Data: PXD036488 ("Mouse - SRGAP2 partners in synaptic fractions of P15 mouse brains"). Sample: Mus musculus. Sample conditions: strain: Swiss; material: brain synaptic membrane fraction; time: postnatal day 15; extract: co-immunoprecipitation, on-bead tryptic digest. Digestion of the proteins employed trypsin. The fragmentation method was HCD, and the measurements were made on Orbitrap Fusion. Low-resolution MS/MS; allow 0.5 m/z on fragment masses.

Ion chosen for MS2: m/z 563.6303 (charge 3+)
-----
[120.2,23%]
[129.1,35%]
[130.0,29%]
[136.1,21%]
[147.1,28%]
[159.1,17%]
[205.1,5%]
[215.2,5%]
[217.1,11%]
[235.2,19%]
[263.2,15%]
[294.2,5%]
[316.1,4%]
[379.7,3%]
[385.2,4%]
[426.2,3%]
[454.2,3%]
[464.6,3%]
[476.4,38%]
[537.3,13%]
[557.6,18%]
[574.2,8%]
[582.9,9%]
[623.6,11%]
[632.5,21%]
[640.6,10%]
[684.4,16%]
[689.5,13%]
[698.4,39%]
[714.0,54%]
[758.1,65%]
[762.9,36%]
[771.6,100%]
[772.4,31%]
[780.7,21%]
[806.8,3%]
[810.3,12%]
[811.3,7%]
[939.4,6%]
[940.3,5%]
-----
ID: FDYVGRTARELSFK (very strong, 99%)
Molecular formula: C77H117N21O22
Monoisotopic mass: 1687.8682 Da
Error: +0.5 ppm
Intensity explained: 59%
Bonds covered: 7 of 13
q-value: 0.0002
Taxon: Mus musculus
Order taken from the database: G5-R6, T7-S12
Explained peaks:
ion	m/z
imm. F	120.2
y1-H2O	129.1
imm. Y	136.1
y1	147.1
a2	235.2
b2	263.2
y2	294.2
b3	426.2
y8(2+)	476.4
precursor-H2O(3+)	557.6
y10(2+)	582.9
y11-H2O(2+) or y5	623.6
y11(2+)	632.5
b12-H2O(2+)	689.5
b12(2+)	698.4
y12(2+)	714.0
y13(2+)	771.6